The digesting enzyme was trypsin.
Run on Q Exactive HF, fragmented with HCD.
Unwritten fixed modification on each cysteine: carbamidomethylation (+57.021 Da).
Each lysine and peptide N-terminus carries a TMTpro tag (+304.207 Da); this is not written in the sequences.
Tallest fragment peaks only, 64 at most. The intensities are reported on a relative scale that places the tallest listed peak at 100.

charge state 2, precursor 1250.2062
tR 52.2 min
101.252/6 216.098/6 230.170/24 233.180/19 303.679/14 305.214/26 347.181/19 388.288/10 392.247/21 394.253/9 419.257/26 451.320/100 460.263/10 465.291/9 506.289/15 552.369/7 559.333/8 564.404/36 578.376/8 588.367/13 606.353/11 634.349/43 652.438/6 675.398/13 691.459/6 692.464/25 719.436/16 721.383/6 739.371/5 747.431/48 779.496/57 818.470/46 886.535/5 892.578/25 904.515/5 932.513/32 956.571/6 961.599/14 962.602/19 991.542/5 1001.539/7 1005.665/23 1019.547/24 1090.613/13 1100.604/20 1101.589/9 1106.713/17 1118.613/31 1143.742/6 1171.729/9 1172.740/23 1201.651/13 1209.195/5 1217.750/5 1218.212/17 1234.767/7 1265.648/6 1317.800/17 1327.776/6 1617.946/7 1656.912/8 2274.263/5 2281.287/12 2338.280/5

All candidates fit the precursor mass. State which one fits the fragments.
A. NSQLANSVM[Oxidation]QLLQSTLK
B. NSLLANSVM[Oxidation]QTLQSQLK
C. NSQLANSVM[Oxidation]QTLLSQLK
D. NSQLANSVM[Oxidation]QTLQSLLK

NSQLANSVM[Oxidation]QTLLSQLK, labeled C.

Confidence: 99%
Identified fragments: 216.098 (internal-SQ), 305.214 (cleaved tag), 419.257 (b_1), 451.320 (y_1), 506.289 (b_2), 564.404 (y_2), 606.353 (a_3), 634.349 (b_3), 692.464 (y_3), 719.436 (a_4), 747.431 (b_4), 779.496 (y_4), 818.470 (b_5), 892.578 (y_5), 904.515 (a_6), 932.513 (b_6), 1001.539 (b_7-18), 1005.665 (y_6), 1019.547 (b_7), 1090.613 (a_8), 1100.604 (b_8-18), 1101.589 (b_8-17), 1106.713 (y_7), 1118.613 (b_8), 1201.651 (b_9-64), 1217.750 (y_8-17), 1218.212 (precursor-64^2+), 1234.767 (y_8), 1265.648 (b_9), 1317.800 (y_9-64), 1617.946 (y_12-64)
Another precursor seems to contribute: SPVSPLAAQGIPLPAQLTK, charge 2, m/z 1248.76; its peaks: 552.369 (y_2), 588.367 (b_3), 675.398 (b_4), 956.571 (b_7), 961.599 (y_6)